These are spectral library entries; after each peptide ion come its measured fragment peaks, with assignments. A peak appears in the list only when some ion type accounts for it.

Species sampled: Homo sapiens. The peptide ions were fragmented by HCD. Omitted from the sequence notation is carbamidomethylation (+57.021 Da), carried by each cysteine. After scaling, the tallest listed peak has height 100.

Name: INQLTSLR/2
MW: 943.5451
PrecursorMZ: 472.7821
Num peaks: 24
158.0932 6 y1-NH3
175.1199 33 y1
200.1403 5 a2
211.1087 15 b2-NH3
228.1355 23 b2
243.1102 16 int NQ
271.1779 7 y2-NH3
288.2038 10 y2
339.1677 9 b3-NH3
350.2130 13 y6-H2O(2+)
356.1945 18 b3
358.2110 4 y3-NH3
375.2372 27 y3
407.2308 16 y7-H2O(2+)
458.2769 4 y4-H2O
459.2594 5 y4-NH3
476.2853 100 y4
571.3613 6 y5-H2O
589.3702 78 y5
699.4200 13 y6-H2O
700.4042 21 y6-NH3
717.4291 71 y6
814.4431 12 y7-NH3
831.4732 36 y7
Chance of being right: 0.99

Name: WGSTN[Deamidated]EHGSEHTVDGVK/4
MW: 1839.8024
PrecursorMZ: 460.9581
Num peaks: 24
102.0555 8 Imm-E
110.0718 71 Imm-H
117.0662 9 int GS-CO
129.1024 44 y1-H2O
130.0865 43 y1-NH3
145.0610 9 int GS
147.1129 48 y1
159.0918 100 Imm-W
303.2028 32 y3
411.1620 10 int EHGS
418.2305 20 y4
456.6993 11 parent-NH3(4+)
456.9525 13 parent-NH3(4+) iso1
504.2314 9 y14(3+)
505.7509 9 y10-H2O(2+)
514.7573 11 y10(2+)
517.2985 14 y5
530.1877 8 b5-NH3
583.2884 12 y11(2+)
583.7848 13 y11(2+) iso1
618.3489 19 y6
638.7972 7 y12-H2O(2+)
696.3127 12 y13-H2O(2+)
705.3149 20 y13(2+)
Chance of being right: 0.99